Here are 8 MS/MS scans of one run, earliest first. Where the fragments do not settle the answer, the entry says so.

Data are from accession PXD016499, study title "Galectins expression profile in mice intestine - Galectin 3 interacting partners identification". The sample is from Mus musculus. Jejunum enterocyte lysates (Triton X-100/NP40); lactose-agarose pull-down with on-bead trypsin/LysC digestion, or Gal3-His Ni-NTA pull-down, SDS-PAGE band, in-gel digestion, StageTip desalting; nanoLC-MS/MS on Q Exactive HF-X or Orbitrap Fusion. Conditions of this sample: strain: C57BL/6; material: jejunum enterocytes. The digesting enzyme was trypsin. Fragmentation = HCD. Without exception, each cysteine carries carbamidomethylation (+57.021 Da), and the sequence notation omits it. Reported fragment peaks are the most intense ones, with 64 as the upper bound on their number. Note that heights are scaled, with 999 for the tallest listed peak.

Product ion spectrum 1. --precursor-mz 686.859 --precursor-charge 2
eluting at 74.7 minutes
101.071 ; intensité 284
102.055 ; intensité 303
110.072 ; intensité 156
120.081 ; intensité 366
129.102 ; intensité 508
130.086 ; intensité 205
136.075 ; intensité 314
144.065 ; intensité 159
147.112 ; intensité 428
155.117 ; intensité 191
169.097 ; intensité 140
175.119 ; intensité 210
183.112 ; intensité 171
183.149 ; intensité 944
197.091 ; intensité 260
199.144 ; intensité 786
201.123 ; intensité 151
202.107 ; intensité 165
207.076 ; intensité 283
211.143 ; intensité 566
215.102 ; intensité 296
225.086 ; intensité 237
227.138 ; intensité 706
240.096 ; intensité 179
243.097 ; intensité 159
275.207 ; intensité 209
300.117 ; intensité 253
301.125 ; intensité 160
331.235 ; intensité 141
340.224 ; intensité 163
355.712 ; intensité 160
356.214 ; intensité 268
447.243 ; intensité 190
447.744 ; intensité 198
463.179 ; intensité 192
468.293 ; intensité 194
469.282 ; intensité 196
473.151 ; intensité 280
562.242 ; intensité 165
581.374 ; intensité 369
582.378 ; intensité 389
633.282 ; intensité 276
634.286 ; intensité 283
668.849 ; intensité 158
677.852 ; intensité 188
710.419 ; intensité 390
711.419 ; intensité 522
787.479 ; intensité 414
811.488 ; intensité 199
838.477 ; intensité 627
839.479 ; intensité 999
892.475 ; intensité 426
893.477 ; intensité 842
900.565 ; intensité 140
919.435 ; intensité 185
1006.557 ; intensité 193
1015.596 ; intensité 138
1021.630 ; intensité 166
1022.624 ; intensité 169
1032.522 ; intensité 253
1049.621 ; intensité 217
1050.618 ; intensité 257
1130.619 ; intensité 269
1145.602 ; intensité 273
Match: (+42.01)-EADDIVNWLKK
Chance of being right: 75%
Marked peaks:
  129.102 y1-H2O+
  147.112 y1+
  787.479 y6+
  102.055 imm. E
  215.102 a2+
  473.151 b4+
  1130.619 y9+
  225.086 b2-H2O+
  275.207 y2+
  130.086 y1-NH3+
  677.852 precursor-H2O++
  243.097 b2+
  144.065 a1+
  900.565 y7+
  1015.596 y8+

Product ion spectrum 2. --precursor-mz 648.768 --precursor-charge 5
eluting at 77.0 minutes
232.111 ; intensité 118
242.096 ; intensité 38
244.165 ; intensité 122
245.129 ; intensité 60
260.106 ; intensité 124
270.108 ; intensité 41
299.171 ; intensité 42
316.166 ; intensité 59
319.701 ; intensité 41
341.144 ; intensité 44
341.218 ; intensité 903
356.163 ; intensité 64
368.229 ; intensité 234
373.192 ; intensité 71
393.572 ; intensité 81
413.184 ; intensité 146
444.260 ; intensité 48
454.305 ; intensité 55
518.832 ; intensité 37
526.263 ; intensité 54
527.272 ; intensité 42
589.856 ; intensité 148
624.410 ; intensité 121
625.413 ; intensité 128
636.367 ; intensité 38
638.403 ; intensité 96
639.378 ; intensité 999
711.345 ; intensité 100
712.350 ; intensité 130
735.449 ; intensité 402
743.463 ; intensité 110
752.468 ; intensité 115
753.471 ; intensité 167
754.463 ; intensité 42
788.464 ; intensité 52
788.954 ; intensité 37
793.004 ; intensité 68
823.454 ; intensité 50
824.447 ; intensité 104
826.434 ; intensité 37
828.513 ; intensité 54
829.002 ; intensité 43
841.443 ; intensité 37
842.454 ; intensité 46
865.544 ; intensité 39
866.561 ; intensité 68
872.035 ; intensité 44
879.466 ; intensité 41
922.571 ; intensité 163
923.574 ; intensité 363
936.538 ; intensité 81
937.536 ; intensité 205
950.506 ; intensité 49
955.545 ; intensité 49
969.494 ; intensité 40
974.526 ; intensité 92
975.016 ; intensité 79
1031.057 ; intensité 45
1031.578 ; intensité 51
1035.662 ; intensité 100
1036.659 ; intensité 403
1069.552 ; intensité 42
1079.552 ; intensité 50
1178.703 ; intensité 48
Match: unidentified

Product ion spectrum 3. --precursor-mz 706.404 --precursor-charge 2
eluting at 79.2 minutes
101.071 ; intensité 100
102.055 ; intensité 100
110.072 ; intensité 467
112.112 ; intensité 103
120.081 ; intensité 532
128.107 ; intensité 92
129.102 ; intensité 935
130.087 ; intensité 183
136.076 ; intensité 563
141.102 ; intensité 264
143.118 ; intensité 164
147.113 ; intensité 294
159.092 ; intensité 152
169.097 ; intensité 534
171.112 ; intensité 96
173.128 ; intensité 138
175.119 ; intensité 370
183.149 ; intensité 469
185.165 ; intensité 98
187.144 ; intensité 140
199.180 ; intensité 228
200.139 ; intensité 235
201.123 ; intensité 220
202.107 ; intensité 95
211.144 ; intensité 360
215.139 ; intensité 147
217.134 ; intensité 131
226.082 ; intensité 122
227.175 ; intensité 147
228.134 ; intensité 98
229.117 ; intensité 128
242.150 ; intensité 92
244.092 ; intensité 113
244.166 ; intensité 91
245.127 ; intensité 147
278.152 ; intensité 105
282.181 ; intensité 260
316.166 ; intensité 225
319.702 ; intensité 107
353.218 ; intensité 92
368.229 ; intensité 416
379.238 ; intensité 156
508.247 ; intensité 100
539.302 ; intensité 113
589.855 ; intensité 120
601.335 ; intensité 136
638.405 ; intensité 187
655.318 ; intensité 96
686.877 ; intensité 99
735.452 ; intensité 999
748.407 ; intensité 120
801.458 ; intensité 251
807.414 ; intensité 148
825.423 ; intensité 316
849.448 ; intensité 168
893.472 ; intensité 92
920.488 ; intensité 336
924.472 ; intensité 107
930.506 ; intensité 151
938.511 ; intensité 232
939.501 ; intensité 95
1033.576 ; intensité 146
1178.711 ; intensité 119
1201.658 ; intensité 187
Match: (+26.02)-LAPALATGNTVVMK
Chance of being right: 85%
Monoisotopic mass: 1410.7905 Da
Intensity explained: 27%
Protein match: Aldehyde dehydrogenase X, mitochondrial (Aldh1b1, Q9CZS1)
Marked peaks:
  129.102 y1-H2O+
  183.149 a2+
  211.144 b2+
  920.488 y9+
  147.113 y1+
  1201.658 y12+
  130.087 y1-NH3+
  849.448 y8+
  379.238 b4+
  1033.576 y10+
  601.335 y12++
  748.407 y7+
  278.152 y2+
  112.112 a1+

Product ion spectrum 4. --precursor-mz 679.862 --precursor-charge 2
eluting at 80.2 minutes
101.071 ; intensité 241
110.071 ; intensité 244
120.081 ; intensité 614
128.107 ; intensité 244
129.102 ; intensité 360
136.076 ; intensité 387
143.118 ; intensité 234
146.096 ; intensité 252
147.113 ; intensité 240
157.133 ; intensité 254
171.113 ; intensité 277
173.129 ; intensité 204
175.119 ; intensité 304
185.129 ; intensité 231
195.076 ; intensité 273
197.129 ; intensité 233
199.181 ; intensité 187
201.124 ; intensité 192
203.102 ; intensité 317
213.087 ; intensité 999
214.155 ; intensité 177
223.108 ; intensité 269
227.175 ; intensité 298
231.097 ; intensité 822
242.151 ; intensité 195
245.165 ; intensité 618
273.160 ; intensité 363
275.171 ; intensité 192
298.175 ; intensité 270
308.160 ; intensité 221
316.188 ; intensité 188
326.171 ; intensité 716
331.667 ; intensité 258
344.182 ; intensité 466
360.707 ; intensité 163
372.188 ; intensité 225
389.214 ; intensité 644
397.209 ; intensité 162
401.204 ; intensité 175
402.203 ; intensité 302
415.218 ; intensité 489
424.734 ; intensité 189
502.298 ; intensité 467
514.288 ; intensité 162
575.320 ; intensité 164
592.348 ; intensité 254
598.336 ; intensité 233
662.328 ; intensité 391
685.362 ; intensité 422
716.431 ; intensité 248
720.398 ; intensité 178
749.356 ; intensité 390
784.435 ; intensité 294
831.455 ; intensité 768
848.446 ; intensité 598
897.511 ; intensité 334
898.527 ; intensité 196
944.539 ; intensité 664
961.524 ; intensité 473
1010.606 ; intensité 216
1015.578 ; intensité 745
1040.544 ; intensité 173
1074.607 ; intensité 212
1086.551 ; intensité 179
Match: no peptide assigned

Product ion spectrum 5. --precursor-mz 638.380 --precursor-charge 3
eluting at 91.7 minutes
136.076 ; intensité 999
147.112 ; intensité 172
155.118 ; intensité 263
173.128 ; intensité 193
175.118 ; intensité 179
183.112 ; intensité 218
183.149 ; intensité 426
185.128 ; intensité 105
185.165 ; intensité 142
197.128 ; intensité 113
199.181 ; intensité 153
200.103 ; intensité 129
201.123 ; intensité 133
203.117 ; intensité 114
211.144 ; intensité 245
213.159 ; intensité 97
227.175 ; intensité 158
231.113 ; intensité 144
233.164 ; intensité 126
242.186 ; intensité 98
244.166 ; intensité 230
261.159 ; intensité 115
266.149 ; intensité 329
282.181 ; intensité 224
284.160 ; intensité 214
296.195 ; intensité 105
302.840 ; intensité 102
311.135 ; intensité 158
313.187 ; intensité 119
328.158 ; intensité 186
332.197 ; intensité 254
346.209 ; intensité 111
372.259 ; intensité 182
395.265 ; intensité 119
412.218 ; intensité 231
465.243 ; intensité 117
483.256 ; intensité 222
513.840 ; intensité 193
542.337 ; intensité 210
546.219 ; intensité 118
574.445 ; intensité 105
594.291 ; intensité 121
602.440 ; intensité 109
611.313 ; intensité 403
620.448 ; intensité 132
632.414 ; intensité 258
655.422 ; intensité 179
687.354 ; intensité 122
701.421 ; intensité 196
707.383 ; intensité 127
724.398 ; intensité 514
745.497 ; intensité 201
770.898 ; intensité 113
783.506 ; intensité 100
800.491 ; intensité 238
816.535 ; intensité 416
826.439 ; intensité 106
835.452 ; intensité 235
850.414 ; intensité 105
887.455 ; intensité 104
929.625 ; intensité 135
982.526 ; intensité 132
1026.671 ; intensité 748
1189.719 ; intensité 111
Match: (+42.01)-LQQAQLYPIAIFIKPK
Chance of being right: 90%
Molecular formula: C93H149N21O22
Monoisotopic mass: 1912.1186 Da
Intensity explained: 64%
Protein match: Disks large homolog 3 (Dlg3, P70175)
Marked peaks:
  136.076 imm. Y
  1026.671 y9+
  724.398 b6+
  183.149 int PI-CO
  816.535 y7+
  611.313 b5+
  266.149 b2-H2O+
  632.414 y5+
  332.197 int AIF
  211.144 int PI
  412.218 b3+
  244.166 y2+
  282.181 int PIA
  483.256 b4+
  284.160 b2+
  542.337 int PIAIF
  745.497 y6+
  513.840 y9++
  328.158 int QQA
  372.259 y3+
  147.112 y1+
  929.625 y8+
  200.103 int QA
  233.164 int IF-CO
  594.291 b5-NH3+
  395.265 int PIAI
  313.187 int AQL
  465.243 b4-H2O+
  261.159 int IF
  185.128 int IA
  887.455 b7+
  242.186 int IK

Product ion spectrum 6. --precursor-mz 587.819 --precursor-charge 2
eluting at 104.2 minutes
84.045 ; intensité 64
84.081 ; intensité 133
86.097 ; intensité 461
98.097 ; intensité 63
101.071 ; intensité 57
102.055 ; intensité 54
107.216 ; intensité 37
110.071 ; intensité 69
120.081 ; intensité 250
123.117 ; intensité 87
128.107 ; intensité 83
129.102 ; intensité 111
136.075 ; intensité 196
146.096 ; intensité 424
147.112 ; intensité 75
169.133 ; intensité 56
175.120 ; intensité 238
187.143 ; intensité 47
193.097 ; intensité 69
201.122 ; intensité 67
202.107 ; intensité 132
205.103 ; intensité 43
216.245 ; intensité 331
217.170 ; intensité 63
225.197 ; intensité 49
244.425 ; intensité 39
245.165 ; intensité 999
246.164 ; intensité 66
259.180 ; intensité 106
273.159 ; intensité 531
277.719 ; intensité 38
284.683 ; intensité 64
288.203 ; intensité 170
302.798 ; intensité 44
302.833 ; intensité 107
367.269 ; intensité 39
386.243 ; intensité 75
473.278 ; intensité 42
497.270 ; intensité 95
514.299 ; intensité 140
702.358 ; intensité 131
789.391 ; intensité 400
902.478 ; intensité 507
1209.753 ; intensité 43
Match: (+26.02)-VFLSGMPELR
Chance of being right: 85%
Monoisotopic mass: 1173.6216 Da
Intensity explained: 62%
Marked peaks:
  245.165 a2+
  273.159 b2+
  902.478 y8+
  86.097 imm. L/I
  789.391 y7+
  120.081 imm. F
  175.120 y1+
  288.203 y2+
  514.299 y4+
  702.358 y6+
  497.270 y4-NH3+
  386.243 b3+
  201.122 int LS
  84.045 imm. E-H2O
  98.097 a1+
  102.055 imm. E
  473.278 b4+

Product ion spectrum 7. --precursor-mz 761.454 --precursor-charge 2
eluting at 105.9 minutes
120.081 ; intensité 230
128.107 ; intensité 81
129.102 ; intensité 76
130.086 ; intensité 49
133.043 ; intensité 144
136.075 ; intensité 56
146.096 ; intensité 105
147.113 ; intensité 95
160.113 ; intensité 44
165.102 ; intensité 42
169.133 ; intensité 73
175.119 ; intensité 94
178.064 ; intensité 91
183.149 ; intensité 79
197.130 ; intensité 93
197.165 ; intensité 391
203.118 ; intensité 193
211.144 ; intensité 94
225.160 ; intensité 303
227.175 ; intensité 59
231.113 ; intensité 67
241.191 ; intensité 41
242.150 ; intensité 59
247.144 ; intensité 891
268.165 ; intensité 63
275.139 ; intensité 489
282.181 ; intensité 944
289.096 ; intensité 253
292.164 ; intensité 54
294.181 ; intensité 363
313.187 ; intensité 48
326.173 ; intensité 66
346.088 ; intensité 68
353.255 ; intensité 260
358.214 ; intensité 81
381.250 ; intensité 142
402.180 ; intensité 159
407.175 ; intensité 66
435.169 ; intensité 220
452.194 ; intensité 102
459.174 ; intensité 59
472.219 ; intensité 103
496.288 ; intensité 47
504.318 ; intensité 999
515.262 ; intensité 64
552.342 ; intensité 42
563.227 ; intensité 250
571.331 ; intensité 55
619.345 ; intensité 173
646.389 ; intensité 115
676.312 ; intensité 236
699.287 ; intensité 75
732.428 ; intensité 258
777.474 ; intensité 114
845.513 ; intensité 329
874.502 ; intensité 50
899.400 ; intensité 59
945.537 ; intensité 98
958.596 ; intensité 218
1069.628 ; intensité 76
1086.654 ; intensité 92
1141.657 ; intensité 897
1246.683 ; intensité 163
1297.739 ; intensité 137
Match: (+26.02)-VVGVPVALDLITSGR
Chance of being right: 85%
Monoisotopic mass: 1520.8926 Da
Intensity explained: 31%
Protein match: Peroxisomal bifunctional enzyme (Ehhadh, Q9DBM2)
Marked peaks:
  282.181 b3+
  1141.657 y11+
  197.165 a2+
  225.160 b2+
  353.255 a4+
  381.250 b4+
  1297.739 y13+
  646.389 y6+
  945.537 y9+
  175.119 y1+
  268.165 int PVA
  571.331 y11++
  874.502 y8+

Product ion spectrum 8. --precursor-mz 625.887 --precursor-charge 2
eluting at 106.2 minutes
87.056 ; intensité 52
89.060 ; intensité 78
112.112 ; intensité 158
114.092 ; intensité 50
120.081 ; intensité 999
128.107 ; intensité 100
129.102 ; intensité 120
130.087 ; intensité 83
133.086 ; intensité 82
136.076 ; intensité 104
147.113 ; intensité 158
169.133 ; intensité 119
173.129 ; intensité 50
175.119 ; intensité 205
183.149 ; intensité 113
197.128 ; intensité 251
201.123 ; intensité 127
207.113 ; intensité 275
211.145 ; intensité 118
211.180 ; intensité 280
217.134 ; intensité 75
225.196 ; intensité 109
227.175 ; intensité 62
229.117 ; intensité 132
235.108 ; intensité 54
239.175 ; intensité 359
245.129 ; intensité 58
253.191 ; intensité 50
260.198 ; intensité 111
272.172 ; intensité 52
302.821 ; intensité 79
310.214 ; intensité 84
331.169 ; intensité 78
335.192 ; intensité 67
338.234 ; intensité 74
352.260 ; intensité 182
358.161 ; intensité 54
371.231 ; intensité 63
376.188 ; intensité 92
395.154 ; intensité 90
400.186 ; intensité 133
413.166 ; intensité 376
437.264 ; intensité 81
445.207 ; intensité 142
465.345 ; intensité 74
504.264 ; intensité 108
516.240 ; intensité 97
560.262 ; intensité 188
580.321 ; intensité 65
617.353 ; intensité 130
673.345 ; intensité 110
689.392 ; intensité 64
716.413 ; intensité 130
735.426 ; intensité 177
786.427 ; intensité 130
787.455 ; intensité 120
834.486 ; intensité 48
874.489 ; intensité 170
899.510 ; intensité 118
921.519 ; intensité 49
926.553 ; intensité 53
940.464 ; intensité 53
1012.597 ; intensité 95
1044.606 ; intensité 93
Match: (+26.02)-VLILIIPQCR
Chance of being right: 85%
Monoisotopic mass: 1249.7580 Da
Intensity explained: 21%
Protein match: Alcohol dehydrogenase 6A (class V) (Adh6a, E9Q5Z6)
Marked peaks:
  239.175 b2+
  211.180 a2+
  175.119 y1+
  560.262 y4+
  352.260 b3+
  786.427 y6+
  899.510 y7+
  673.345 y5+
  1012.597 y8+
  465.345 b4+